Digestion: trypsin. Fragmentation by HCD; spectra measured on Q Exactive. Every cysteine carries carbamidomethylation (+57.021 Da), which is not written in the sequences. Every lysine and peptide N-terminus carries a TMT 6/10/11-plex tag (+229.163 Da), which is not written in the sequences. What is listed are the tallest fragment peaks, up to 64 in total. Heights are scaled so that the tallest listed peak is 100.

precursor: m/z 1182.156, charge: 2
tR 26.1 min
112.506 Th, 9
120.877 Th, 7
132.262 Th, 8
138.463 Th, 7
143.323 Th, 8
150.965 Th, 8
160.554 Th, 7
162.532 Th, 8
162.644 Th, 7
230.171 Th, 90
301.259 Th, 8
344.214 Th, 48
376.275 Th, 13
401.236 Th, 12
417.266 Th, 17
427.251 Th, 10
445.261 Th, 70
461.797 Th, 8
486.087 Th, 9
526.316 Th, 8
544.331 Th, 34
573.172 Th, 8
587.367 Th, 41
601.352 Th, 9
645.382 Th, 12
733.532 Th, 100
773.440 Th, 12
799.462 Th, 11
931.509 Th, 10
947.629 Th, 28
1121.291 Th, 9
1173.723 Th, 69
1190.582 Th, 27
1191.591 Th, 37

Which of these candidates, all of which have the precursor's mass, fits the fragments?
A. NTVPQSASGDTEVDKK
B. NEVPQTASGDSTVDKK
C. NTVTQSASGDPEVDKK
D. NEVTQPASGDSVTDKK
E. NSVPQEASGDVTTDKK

C, namely NTVTQSASGDPEVDKK. Totals of matched b and y ions: 6 for A, 4 for B, 11 for C, 3 for D and 3 for E.

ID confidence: high
Interpreted peaks:
| m/z | ion |
|---|---|
| 230.171 | intact tag |
| 344.214 | b1 |
| 376.275 | y1 |
| 417.266 | a2 |
| 427.251 | b2-H2O |
| 445.261 | b2 |
| 526.316 | b3-H2O |
| 544.331 | b3 |
| 645.382 | b4 |
| 733.532 | y2 |
| 773.440 | b5 |
| 931.509 | b7 |
| 947.629 | y4 |
| 1173.723 | y6 |
| 1190.582 | b10 |
| 1191.591 | b10 isotope |